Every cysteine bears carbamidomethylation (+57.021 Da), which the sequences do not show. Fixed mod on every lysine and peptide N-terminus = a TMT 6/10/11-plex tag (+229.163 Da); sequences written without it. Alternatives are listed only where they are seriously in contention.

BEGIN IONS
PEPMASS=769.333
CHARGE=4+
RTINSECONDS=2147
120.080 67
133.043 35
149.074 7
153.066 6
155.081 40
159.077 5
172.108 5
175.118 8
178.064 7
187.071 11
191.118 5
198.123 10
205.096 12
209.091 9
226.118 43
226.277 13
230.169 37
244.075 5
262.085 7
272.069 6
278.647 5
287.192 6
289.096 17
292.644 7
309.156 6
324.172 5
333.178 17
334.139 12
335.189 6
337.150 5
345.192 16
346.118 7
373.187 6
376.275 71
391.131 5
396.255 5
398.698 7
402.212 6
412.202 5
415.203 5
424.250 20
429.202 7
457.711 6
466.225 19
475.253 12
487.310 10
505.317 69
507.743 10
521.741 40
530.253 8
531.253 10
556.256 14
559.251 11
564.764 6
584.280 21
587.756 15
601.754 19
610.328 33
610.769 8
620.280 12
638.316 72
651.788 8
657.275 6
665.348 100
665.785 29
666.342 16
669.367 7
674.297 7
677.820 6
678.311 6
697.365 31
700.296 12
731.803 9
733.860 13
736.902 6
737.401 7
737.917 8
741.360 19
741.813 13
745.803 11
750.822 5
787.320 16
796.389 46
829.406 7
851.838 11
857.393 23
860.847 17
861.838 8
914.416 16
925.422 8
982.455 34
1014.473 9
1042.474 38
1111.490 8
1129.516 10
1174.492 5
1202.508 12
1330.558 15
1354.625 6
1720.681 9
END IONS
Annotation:
376.28 → y1
505.32 → y2
665.35 → y3
333.18 → y3++
796.39 → y4
398.70 → y4++
925.42 → y5
982.46 → y6
1129.52 → y7
1354.63 → y10
677.82 → y10++
287.19 → b1
424.25 → b2
584.28 → b3
292.64 → b3++
697.37 → b4
857.39 → b5
429.20 → b5++
914.42 → b6
457.71 → b6++
1042.47 → b7
521.74 → b7++
1202.51 → b8
601.75 → b8++
1330.56 → b9
665.79 → b9++
745.80 → b10++
1720.68 → b12
860.85 → b12++
487.31 → y2-H2O
324.17 → y3-H2O++
556.26 → y7-H2O++
657.28 → b9-NH3++
787.32 → b11-H2O++
851.84 → b12-H2O++
396.26 → a2
669.37 → a4
1014.47 → a7
155.08 → internal-PG
159.08 → internal-GE-CO
187.07 → internal-GE
205.10 → internal-FG
226.12 → internal-PGA
244.08 → internal-CT-H2O
262.09 → internal-CT
289.10 → internal-QC
334.14 → internal-FGE
346.12 → internal-CGQ
373.19 → internal-PGAF
391.13 → internal-CTE
559.25 → internal-PGAFGE
120.08 → F immonium
133.04 → C(cam) immonium
230.17 → cleaved tag
Assignment: GHCLCGQCQCTEPGAFGEMCEK
Chance of being right: 0.99
Modified residues: only the fixed ones | Molecular formula: C118[13C]8H198N34[15N]2O41S6 | Theoretical neutral mass: 3073.3049 Da | Intensity explained: 69% | Bonds covered: 18 of 21 | From protein: Integrin beta-5 (ITGB5, P18084) | Residues the ladder does not order: T11-E12, P13-A15

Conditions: Sample species: Homo sapiens. The enzyme used for digestion was trypsin. Spectra were acquired by HCD fragmentation; the instrument was Orbitrap Fusion.